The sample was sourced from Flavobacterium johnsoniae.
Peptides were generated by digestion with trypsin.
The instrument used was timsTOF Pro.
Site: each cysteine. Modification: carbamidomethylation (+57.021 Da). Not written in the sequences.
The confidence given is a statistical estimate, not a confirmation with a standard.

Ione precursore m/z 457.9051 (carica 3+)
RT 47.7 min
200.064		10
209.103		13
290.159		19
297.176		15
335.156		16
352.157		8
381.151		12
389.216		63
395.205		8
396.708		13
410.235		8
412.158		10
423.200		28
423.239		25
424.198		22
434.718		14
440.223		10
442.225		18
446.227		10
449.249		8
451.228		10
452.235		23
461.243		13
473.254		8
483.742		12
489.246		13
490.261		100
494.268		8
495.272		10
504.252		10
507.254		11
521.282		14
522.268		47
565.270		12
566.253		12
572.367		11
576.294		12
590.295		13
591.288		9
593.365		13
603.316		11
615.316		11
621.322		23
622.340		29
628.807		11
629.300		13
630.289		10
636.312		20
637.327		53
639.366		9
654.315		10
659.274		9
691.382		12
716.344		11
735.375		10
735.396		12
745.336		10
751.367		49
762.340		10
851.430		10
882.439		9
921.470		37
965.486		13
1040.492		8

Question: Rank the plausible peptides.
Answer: VDVHAVNFTVDR
Assignment confidence: firm

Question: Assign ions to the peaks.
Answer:
- y4, 490.261
- y3, 389.216
- y5, 637.327
- y6, 751.367
- b5, 522.268
- y8, 921.470
- int. DVHA, 423.200
- precursor-NH3^3, 452.235
- y8^2, 461.243
- b9-H2O, 965.486
- int. HA, 209.103
- b11-H2O^2, 590.295
- b9-NH3^2, 483.742
- b6-H2O, 603.316
- b4, 451.228
- b5-H2O, 504.252
- b7, 735.375
- b8, 882.439
- a5, 494.268
- int. DVH, 352.157